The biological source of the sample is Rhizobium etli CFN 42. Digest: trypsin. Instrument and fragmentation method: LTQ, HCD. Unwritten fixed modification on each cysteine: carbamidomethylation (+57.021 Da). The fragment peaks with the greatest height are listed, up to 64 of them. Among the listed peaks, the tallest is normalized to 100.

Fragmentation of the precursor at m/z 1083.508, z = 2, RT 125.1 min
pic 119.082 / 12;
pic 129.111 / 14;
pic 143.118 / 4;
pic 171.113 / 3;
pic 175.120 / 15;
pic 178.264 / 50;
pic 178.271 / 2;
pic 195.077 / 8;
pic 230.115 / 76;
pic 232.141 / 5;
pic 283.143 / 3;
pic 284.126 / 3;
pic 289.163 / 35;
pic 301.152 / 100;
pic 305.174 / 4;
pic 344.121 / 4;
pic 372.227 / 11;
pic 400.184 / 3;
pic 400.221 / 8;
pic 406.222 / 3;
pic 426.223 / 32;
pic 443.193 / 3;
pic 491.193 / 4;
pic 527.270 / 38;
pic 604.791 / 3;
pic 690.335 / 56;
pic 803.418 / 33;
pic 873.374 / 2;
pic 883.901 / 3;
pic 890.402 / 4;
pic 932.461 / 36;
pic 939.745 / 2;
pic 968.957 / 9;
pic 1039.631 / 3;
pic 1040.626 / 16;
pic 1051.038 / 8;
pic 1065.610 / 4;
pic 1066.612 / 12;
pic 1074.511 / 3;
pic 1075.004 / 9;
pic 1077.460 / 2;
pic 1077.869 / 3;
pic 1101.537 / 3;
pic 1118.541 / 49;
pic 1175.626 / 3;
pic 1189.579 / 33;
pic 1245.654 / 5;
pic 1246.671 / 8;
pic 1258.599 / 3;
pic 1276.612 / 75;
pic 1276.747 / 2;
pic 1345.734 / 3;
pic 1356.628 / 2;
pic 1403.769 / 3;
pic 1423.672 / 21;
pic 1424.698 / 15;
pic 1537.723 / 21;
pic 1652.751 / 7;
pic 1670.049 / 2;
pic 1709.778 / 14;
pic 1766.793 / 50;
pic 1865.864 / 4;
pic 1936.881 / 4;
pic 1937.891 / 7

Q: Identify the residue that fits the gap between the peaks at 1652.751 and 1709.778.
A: The match is glycine (G): gap 57.027, residue mass 57.021.

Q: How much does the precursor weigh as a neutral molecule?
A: A neutral mass of 2165.001 Da follows from (m/z − 1.00728) × 2.

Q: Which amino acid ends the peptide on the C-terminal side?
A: Arginine [R].

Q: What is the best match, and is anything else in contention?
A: TQAVGGDNFSAWEIYTHGGR
How sure: 0.99

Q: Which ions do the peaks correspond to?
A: 143.118 -> internal AV-28, 171.113 -> internal AV, 175.120 -> y1, 230.115 -> b2, 232.141 -> y2, 283.143 -> b3-18, 284.126 -> b3-17, 289.163 -> y3, 301.152 -> b3, 344.121 -> internal GGDN, 372.227 -> a4, 400.221 -> b4, 426.223 -> y4, 527.270 -> y5, 690.335 -> y6, 803.418 -> y7, 873.374 -> b9-17, 883.901 -> y16^2+, 890.402 -> b9, 932.461 -> y8, 968.957 -> y18^2+, 1074.511 -> p-18^2+, 1075.004 -> p-17^2+, 1118.541 -> y9, 1189.579 -> y10, 1258.599 -> y11-18, 1276.612 -> y11, 1423.672 -> y12, 1537.723 -> y13, 1652.751 -> y14, 1709.778 -> y15, 1766.793 -> y16, 1865.864 -> y17

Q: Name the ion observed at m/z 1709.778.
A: The ion y15 gives the peak at m/z 1709.778; it corresponds to the last 15 residues (GDNFSAWEIYTHGGR), charge 1+.